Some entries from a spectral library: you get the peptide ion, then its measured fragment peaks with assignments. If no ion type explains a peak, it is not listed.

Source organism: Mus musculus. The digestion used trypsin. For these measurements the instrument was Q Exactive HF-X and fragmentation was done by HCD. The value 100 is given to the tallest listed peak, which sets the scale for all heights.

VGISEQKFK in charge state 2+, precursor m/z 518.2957
72.081	59	imm V
84.045	8	imm E-H2O
84.081	27	imm K-NH3
86.097	100	imm L/I
129.102	46	a(2)
147.113	23	y(1)
157.097	16	b(2)
383.709	12	y(6)²⁺
440.251	10	y(7)²⁺
468.761	23	y(8)²⁺
679.382	8	y(5)
766.409	47	y(6)
879.497	7	y(7)
936.516	22	y(8)
Confidence: very strong

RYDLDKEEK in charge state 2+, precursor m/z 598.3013
84.045	2	imm E-H2O
84.081	46	imm K-NH3
86.097	7	imm L/I
102.055	10	imm E
129.102	100	y(1)-H2O
130.086	33	y(1)-NH3
147.113	54	y(1)
258.145	51	y(2)-H2O
259.090	5	int EE
276.156	54	y(2)
320.170	4	b(2)
387.188	25	y(3)-H2O
405.198	15	y(3)
435.199	34	b(3)
451.722	24	b(7)-H2O²⁺
460.728	17	b(7)²⁺
533.293	28	y(4)
589.296	56	precursor-H2O²⁺
646.281	8	b(5)-NH3
663.310	74	b(5)
761.403	9	y(6)
774.372	4	b(6)-NH3
791.405	29	b(6)
876.425	2	y(7)
892.453	10	a(7)
902.440	11	b(7)-H2O
920.446	37	b(7)
1021.499	8	a(8)
1049.491	25	b(8)
Confidence: very strong

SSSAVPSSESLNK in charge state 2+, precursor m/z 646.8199
129.102	26	y(1)-H2O
175.072	8	b(2)
244.093	20	b(3)-H2O
258.145	8	int SAV
315.130	50	b(4)-H2O
333.140	35	b(4)
404.214	11	a(5)
414.197	9	b(5)-H2O
431.220	11	y(8)²⁺
432.209	10	b(5)
461.274	7	y(4)
764.375	6	y(7)
843.412	5	y(8)-H2O
861.430	100	y(8)
960.502	7	y(9)
1031.524	3	y(10)
1118.555	3	y(11)
Confidence: very strong

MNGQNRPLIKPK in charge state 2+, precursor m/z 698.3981
129.102	44	y(1)-H2O
147.113	13	y(1)
226.155	25	y(2)-H2O
244.166	100	y(2)
246.091	4	b(2)
303.114	2	b(3)
354.250	3	y(3)-H2O
372.261	12	y(3)
452.326	2	int PLIK
456.231	2	b(8)²⁺
485.344	1	y(4)
575.858	1	y(10)²⁺
689.888	13	precursor-NH3²⁺
701.313	5	b(6)
911.450	5	b(8)
996.539	8	a(9)
1024.535	18	b(9)
1135.599	2	b(10)-NH3
1152.631	60	b(10)
Confidence: very strong